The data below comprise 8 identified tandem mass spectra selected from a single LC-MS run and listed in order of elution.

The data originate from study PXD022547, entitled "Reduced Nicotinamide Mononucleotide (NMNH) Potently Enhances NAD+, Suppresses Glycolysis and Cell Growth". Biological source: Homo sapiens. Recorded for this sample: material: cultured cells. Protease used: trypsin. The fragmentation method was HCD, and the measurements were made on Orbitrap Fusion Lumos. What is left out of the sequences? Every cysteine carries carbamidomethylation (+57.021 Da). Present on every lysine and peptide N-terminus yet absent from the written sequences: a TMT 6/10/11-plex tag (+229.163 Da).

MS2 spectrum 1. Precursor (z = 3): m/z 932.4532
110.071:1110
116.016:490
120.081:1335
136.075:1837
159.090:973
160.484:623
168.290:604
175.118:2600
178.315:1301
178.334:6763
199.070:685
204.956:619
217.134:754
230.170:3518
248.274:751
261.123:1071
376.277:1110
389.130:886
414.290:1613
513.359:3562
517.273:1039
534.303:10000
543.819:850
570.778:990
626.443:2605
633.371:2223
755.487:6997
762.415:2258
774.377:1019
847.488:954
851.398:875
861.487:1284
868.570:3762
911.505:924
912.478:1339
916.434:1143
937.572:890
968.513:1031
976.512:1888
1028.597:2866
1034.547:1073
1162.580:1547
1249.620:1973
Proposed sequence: ALVLELCCNDESGEDVEVPYVR
P(correct): 99%
PTMs: only the fixed ones; Elemental formula: C116[13C]4H192N29[15N]O42S2; Precursor mass error: +0.8 ppm; Bonds covered: 13 of 21
Identified fragments: 175.12 is y1, 534.30 is y4, 633.37 is y5, 762.42 is y6, 861.49 is y7, 976.51 is y8, 1162.58 is y10, 414.29 is b2, 513.36 is b3, 626.44 is b4, 755.49 is b5, 868.57 is b6, 1028.60 is b7, 517.27 is y4-NH3, 261.12 is internal PY, 389.13 is internal DESG, 136.08 is immonium Y, 230.17 is cleaved tag

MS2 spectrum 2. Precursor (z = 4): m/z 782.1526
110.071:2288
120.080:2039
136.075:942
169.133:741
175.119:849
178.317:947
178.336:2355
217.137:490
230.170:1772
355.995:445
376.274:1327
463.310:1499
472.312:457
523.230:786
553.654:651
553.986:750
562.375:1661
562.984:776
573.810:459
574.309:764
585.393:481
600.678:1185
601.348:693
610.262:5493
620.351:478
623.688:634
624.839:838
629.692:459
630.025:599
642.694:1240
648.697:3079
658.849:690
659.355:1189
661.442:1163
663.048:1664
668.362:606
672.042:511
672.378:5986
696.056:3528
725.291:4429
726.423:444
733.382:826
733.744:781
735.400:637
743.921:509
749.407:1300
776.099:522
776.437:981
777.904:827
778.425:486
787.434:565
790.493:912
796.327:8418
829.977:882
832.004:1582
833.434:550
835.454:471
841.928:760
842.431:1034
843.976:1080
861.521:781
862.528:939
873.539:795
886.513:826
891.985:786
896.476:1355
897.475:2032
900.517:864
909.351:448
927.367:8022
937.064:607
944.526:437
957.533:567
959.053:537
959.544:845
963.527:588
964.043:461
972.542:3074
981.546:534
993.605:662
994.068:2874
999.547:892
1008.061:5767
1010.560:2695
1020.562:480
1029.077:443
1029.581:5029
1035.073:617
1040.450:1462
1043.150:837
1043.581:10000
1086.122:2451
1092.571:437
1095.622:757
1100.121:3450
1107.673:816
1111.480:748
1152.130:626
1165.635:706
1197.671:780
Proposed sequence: FRPSLEERLESIISGAALMADSSCTR
P(correct): 99%
PTMs: only the fixed ones; Elemental formula: C129[13C]4H222N37[15N]O44S2; Precursor mass error: -1.1 ppm; Bonds covered: 16 of 25
Identified fragments: 175.12 is y1, 523.23 is y4, 610.26 is y5, 725.29 is y6, 796.33 is y7, 927.37 is y8, 1040.45 is y9, 1111.48 is y10, 959.54 is b6, 743.92 is b10(2+), 787.43 is b11(2+), 843.98 is b12(2+), 562.98 is b12(3+), 900.52 is b13(2+), 600.68 is b13(3+), 629.69 is b14(3+), 972.54 is b15(2+), 648.70 is b15(3+), 1008.06 is b16(2+), 672.38 is b16(3+), 1043.58 is b17(2+), 696.06 is b17(3+), 1100.12 is b18(2+), 733.74 is b18(3+), 1165.64 is b19(2+), 897.48 is b23(3+), 909.35 is y8-H2O, 735.40 is b10-NH3(2+), 778.43 is b11-H2O(2+), 835.45 is b12-NH3(2+), 963.53 is b15-H2O(2+), 999.55 is b16-NH3(2+), 1035.07 is b17-NH3(2+), 777.90 is parent-NH3(4+), 120.08 is immonium F, 230.17 is cleaved tag, 630.03 is b14(3+)+i

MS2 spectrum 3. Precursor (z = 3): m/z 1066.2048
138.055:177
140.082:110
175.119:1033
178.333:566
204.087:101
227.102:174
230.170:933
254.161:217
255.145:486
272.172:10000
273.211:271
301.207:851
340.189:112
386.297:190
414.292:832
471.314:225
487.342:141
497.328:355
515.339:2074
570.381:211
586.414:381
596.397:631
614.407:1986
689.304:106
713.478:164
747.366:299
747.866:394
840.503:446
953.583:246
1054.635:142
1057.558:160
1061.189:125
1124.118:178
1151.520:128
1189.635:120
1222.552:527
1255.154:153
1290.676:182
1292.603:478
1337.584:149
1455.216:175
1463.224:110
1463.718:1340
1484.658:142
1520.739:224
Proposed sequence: ALTVPELTQQMFDAKNMMAACDPR
P(correct): 90%
PTMs: only the fixed ones; Elemental formula: C131[13C]8H228N34[15N]2O41S4; Precursor mass error: -0.9 ppm; Bonds covered: 11 of 23
Identified fragments: 175.12 is y1, 272.17 is y2, 689.30 is y6, 747.37 is y11(2+), 301.21 is b1, 414.29 is b2, 515.34 is b3, 614.41 is b4, 840.50 is b6, 953.58 is b7, 1054.64 is b8, 1463.22 is b22(2+), 254.16 is y2-H2O, 255.15 is y2-NH3, 497.33 is b3-H2O, 596.40 is b4-H2O, 273.21 is a1, 386.30 is a2, 487.34 is a3, 586.41 is a4, 227.10 is internal PE, 340.19 is internal PEL, 230.17 is cleaved tag, 747.87 is y11(2+)+i

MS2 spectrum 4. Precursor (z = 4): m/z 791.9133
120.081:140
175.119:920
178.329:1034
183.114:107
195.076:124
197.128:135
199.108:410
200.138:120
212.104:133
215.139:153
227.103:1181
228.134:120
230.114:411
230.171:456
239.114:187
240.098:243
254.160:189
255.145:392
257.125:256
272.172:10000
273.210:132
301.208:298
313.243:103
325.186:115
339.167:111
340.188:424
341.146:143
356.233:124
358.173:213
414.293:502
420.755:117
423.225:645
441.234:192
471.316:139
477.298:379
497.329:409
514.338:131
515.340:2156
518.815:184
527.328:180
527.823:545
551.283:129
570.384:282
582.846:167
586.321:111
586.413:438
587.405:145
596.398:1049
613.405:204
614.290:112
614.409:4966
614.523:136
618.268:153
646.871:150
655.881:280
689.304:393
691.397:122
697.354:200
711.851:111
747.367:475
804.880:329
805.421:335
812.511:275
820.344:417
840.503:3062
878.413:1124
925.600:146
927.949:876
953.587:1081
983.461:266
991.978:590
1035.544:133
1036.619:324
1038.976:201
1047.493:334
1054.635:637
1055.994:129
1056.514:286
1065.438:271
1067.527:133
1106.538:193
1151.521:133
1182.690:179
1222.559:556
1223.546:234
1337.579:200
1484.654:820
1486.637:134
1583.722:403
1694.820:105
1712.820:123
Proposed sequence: ALTVPELTQQVFDAKNMMAACDPR
P(correct): 99%
PTMs: only the fixed ones; Elemental formula: C131[13C]8H228N34[15N]2O41S3; Precursor mass error: +0.2 ppm; Bonds covered: 19 of 23
Identified fragments: 175.12 is y1, 272.17 is y2, 618.27 is y5, 689.30 is y6, 820.34 is y7, 1065.44 is y9, 711.85 is y10(2+), 747.37 is y11(2+), 804.88 is y12(2+), 878.41 is y13(2+), 927.95 is y14(2+), 991.98 is y15(2+), 1106.54 is y17(2+), 301.21 is b1, 414.29 is b2, 515.34 is b3, 614.41 is b4, 840.50 is b6, 953.59 is b7, 1054.64 is b8, 1182.69 is b9, 254.16 is y2-H2O, 255.15 is y2-NH3, 983.46 is y15-NH3(2+), 1047.49 is y16-NH3(2+), 497.33 is b3-H2O, 596.40 is b4-H2O, 1036.62 is b8-H2O, 273.21 is a1, 586.41 is a4, 812.51 is a6, 925.60 is a7, 197.13 is internal VP, 199.11 is internal PE-CO, 200.14 is internal QV-CO, 212.10 is internal TQ-H2O, 215.14 is internal LT, 227.10 is internal PE, 228.13 is internal QV, 230.11 is internal TQ, 257.13 is internal QQ, 340.19 is internal PEL, 358.17 is internal TQQ, 441.23 is internal PELT, 691.40 is internal FDAK, 697.35 is internal PELTQQ, 120.08 is immonium F, 230.17 is cleaved tag

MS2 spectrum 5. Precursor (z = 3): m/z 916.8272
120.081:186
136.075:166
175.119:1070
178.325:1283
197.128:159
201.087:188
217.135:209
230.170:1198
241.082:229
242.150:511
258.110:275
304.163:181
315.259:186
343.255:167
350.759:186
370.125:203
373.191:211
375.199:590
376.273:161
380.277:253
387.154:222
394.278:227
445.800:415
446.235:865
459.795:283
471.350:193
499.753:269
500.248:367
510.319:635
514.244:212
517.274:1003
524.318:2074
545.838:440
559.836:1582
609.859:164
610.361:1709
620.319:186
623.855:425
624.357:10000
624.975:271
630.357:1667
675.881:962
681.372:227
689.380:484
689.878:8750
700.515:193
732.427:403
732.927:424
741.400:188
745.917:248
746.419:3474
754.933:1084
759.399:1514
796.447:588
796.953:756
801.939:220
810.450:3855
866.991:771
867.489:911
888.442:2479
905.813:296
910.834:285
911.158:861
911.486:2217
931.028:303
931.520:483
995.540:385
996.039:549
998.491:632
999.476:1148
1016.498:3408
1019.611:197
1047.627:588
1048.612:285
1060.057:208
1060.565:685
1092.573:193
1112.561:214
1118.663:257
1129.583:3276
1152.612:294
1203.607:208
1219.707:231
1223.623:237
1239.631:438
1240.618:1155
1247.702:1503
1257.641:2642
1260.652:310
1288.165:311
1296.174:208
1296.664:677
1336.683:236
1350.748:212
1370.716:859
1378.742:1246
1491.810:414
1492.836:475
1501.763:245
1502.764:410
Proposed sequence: LKSMEAEMIQLQEELAAAER
P(correct): 99%
PTMs: only the fixed ones; Elemental formula: C112[13C]8H204N28[15N]2O38S2; Precursor mass error: -0.2 ppm; Bonds covered: 19 of 19
Identified fragments: 175.12 is y1, 304.16 is y2, 375.20 is y3, 446.24 is y4, 517.27 is y5, 630.36 is y6, 759.40 is y7, 888.44 is y8, 1016.50 is y9, 1129.58 is y10, 1257.64 is y11, 1370.72 is y12, 1501.76 is y13, 1203.61 is y19(2+), 343.26 is b1, 700.52 is b2, 350.76 is b2(2+), 394.28 is b3(2+), 459.80 is b4(2+), 1047.63 is b5, 524.32 is b5(2+), 1118.66 is b6, 559.84 is b6(2+), 1247.70 is b7, 624.36 is b7(2+), 1378.74 is b8, 689.88 is b8(2+), 746.42 is b9(2+), 810.45 is b10(2+), 866.99 is b11(2+), 931.03 is b12(2+), 995.54 is b13(2+), 1060.06 is b14(2+), 500.25 is y5-NH3, 998.49 is y9-H2O, 999.48 is y9-NH3, 499.75 is y9-H2O(2+), 1112.56 is y10-NH3, 1239.63 is y11-H2O, 1240.62 is y11-NH3, 620.32 is y11-H2O(2+), 681.37 is b8-NH3(2+), 801.94 is b10-NH3(2+), 315.26 is a1, 1219.71 is a7, 1350.75 is a8, 911.16 is parent-NH3(3+), 201.09 is internal EA, 242.15 is internal IQ, 258.11 is internal QE, 373.19 is internal MIQ, 387.15 is internal QEE, 230.17 is cleaved tag, 867.49 is b11(2+)+i, 911.49 is parent-NH3(3+)+i, 996.04 is b13(2+)+i, 1502.76 is y13+i

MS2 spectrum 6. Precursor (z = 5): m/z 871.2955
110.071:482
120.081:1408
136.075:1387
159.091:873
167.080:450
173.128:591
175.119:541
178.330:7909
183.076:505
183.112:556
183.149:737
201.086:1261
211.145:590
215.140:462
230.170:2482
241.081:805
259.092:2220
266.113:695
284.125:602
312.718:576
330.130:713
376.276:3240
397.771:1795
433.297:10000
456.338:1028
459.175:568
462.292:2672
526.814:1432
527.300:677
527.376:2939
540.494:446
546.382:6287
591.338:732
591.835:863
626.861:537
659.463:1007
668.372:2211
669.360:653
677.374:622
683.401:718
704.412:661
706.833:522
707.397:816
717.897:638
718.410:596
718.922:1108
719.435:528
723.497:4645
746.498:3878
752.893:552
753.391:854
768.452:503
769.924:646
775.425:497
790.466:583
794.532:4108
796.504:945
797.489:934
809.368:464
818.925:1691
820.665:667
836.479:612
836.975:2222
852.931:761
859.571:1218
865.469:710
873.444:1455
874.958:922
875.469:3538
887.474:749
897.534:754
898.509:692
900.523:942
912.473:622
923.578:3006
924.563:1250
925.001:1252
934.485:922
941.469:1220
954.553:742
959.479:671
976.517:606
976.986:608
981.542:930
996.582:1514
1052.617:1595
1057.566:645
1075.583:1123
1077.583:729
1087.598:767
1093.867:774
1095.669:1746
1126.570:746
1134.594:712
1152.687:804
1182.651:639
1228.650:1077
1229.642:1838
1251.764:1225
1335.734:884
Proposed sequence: LIAPVAEEEATVPNNKITVVGVGQVGM[+15.9949]ACAISILGK
P(correct): 90%
PTMs: oxidation on M27; Elemental formula: C184[13C]12H334N45[15N]3O57S2; Precursor mass error: -1.3 ppm; Bonds covered: 11 of 35
Identified fragments: 376.28 is y1, 433.30 is y2, 546.38 is y3, 659.46 is y4, 746.50 is y5, 456.34 is b2, 527.38 is b3, 723.50 is b5, 794.53 is b6, 923.58 is b7, 1052.62 is b8, 1335.73 is b11-H2O, 330.13 is internal AEE, 459.18 is internal AEEE, 683.40 is internal PNNK, 897.53 is internal PNNKIT, 230.17 is cleaved tag

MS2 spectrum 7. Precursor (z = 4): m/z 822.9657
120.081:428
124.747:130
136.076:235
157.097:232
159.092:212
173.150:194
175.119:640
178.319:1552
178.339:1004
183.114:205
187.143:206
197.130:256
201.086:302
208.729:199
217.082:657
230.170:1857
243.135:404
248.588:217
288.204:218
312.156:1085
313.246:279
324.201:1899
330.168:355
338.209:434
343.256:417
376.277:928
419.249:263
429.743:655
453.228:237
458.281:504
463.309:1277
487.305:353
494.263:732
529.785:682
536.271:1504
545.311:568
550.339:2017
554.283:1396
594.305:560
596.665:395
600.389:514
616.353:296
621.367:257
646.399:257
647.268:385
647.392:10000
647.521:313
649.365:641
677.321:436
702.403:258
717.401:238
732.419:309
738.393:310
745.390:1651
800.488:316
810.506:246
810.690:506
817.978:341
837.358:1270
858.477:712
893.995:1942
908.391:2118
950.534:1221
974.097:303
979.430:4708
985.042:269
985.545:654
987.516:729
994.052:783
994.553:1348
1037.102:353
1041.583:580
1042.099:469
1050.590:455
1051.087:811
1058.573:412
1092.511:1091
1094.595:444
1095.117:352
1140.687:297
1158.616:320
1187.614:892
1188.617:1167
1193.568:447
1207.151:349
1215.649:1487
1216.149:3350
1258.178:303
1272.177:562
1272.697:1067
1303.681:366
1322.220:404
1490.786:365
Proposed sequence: ISDAELEAELEKLSLSEGGLVPSSK
P(correct): 99%
PTMs: only the fixed ones; Elemental formula: C136[13C]12H249N30[15N]3O49; Precursor mass error: +0.5 ppm; Bonds covered: 19 of 24
Identified fragments: 376.28 is y1, 463.31 is y2, 550.34 is y3, 647.39 is y4, 324.20 is y4(2+), 487.31 is y8(2+), 343.26 is b1, 545.31 is b3, 616.35 is b4, 745.39 is b5, 858.48 is b6, 987.52 is b7, 1058.57 is b8, 1187.61 is b9, 894.00 is b12(2+), 950.53 is b13(2+), 994.05 is b14(2+), 1050.59 is b15(2+), 1158.62 is b17(2+), 1215.65 is b19(2+), 1272.18 is b20(2+), 985.04 is b14-H2O(2+), 985.55 is b14-NH3(2+), 1041.58 is b15-H2O(2+), 1042.10 is b15-NH3(2+), 1207.15 is b19-NH3(2+), 717.40 is a5, 197.13 is internal VP, 201.09 is internal AE, 217.08 is internal SE, 243.14 is internal EL, 312.16 is internal LSE-H2O, 330.17 is internal LSE, 600.39 is internal LEK, 230.17 is cleaved tag, 994.55 is b14(2+)+i, 1051.09 is b15(2+)+i, 1188.62 is b9+i, 1216.15 is b19(2+)+i

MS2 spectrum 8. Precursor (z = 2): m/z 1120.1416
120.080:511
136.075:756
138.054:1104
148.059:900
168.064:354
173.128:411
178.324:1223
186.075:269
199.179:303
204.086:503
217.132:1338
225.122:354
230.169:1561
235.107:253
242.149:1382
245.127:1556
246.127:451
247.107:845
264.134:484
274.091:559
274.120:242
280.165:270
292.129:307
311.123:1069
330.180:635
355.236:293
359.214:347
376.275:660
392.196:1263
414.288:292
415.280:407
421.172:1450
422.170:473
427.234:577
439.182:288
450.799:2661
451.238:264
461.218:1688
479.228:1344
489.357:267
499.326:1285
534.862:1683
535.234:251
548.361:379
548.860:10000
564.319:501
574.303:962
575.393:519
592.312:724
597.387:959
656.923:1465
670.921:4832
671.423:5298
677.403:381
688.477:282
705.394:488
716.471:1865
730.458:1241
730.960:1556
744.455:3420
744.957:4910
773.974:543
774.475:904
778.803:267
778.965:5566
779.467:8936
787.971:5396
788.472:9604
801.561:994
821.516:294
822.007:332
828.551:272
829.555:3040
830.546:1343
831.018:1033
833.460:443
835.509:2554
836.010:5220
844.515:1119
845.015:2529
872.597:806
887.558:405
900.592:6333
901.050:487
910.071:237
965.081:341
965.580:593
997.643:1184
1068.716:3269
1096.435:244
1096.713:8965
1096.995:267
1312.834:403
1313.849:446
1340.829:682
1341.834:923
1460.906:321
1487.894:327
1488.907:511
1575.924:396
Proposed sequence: EKLAPVPFFSLLQYE
P(correct): 99%
PTMs: only the fixed ones; Elemental formula: C103[13C]8H169N19[15N]2O27; Precursor mass error: -0.9 ppm; Bonds covered: 14 of 14
Identified fragments: 148.06 is y1, 311.12 is y2, 439.18 is y3, 359.21 is b1, 716.47 is b2, 829.56 is b3, 900.59 is b4, 997.64 is b5, 1096.71 is b6, 597.39 is b7(2+), 1340.83 is b8, 670.92 is b8(2+), 1487.89 is b9, 744.46 is b9(2+), 787.97 is b10(2+), 844.52 is b11(2+), 901.05 is b12(2+), 965.08 is b13(2+), 421.17 is y3-H2O, 778.97 is b10-H2O(2+), 835.51 is b11-H2O(2+), 688.48 is a2, 801.56 is a3, 872.60 is a4, 1068.72 is a6, 1312.83 is a8, 217.13 is internal PF-CO, 235.11 is internal FS, 242.15 is internal LQ, 245.13 is internal PF, 264.13 is internal QY-CO, 292.13 is internal QY, 355.24 is internal LLQ, 392.20 is internal PFF, 479.23 is internal PFFS, 592.31 is internal PFFSL, 705.39 is internal PFFSLL, 120.08 is immonium F, 136.08 is immonium Y, 230.17 is cleaved tag, 671.42 is b8(2+)+i, 744.96 is b9(2+)+i, 779.47 is b10-H2O(2+)+i, 788.47 is b10(2+)+i, 965.58 is b13(2+)+i, 1341.83 is b8+i, 1488.91 is b9+i